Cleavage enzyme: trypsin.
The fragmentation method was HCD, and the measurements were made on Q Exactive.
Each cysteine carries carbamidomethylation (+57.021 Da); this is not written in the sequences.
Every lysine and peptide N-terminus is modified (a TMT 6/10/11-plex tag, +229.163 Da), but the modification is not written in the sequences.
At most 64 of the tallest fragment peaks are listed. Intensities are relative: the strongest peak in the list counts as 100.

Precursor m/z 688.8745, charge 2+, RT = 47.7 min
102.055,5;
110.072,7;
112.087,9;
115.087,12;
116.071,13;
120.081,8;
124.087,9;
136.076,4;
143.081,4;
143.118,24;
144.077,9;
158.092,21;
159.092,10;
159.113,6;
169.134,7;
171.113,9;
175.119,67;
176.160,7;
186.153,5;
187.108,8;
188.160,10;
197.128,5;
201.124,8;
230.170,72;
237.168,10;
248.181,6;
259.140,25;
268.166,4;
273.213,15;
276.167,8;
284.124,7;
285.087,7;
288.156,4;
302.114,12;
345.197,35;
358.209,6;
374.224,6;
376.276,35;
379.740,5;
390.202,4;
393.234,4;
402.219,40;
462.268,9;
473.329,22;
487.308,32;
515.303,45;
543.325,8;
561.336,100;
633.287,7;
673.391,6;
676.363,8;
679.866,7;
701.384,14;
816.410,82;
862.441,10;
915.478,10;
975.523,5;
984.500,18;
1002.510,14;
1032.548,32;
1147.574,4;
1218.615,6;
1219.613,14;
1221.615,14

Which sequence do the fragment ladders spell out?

The precursor appears at m/z 688.8745 with charge 2+; its neutral mass is 1375.734 Da.

y-ion ladder, read starting at the C-terminus, from H2O plus a proton (19.018):
y1 175.119: +156.101 = R
y2 276.167: +101.048 = T
y4 462.268: +186.101 = a gap that could be S + V
y5 561.336: +99.068 = V
y6 676.363: +115.027 = D
y7 862.441: +186.078 = W
y8 975.523: +113.082 = L/I
y9 1032.548: +57.025 = G
The last y ion falls 344.19 short of MH+, which corresponds to D with the terminal +229.16

The b series is read from the N-terminus and starts from a proton (1.007):
b1 345.197: +344.190 = D with the terminal +229.16
b2 402.219: +57.022 = G
b3 515.303: +113.084 = L/I
b4 701.384: +186.081 = W
b5 816.410: +115.026 = D
b6 915.478: +99.068 = V
b7 1002.510: +87.032 = S
Last b ion to whole peptide (MH+, less water): 356.22 = an open gap

Between the cleavages of b 1002.510 and y 276.167, by the precursor mass: 99.07 = V

Peptide match DGIWDVSVTR; calc. mass 1375.730 Da. Caveat: nothing in these steps tells L from I.

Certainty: 0.99
Explained peaks: [(112.087, "Imm-R-NH3"), (143.118, "internal GI-CO"), (158.092, "y1-NH3"), (159.092, "Imm-W"), (159.113, "internal VS-CO"), (171.113, "internal GI"), (175.119, "y1"), (187.108, "internal VS"), (201.124, "internal VT"), (230.170, "tag ion"), (259.140, "y2-NH3"), (276.167, "y2"), (288.156, "internal SVT"), (302.114, "internal WD"), (345.197, "b1"), (358.209, "y3-NH3"), (374.224, "a2"), (402.219, "b2"), (462.268, "y4"), (487.308, "a3"), (515.303, "b3"), (543.325, "y5-H2O"), (561.336, "y5"), (673.391, "a4"), (676.363, "y6"), (679.866, "precursor-H2O 2+"), (701.384, "b4"), (816.410, "b5"), (862.441, "y7"), (915.478, "b6"), (975.523, "y8"), (984.500, "b7-H2O"), (1002.510, "b7"), (1032.548, "y9")]